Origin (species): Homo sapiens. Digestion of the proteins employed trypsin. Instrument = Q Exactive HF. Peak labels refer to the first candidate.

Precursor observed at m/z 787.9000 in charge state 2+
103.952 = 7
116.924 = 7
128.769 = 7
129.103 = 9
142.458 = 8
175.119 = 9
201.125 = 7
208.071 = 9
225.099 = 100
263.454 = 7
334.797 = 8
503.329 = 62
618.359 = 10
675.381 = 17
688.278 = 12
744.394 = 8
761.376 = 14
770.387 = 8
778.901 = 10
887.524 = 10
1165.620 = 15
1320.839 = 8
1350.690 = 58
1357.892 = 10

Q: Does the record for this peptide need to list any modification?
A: Yes (deamidation on N10).

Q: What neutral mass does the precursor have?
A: 1573.785 Da [(m/z − 1.00728) × 2].

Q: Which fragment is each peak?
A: 175.119 y1, 503.329 y4, 618.359 y5, 675.381 y6, 887.524 y8, 1165.620 y10, 1350.690 y12, 744.394 y13 2+, 225.099 b2, 688.278 b6, 778.901 parent-H2O 2+, 201.125 LS internal

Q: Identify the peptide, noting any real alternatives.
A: SHGQDYLVGN(deam)KLSR
Certainty: 0.95

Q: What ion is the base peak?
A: m/z 225.099 is due to b2, that is, the first 2 residues (SH), charge 1+.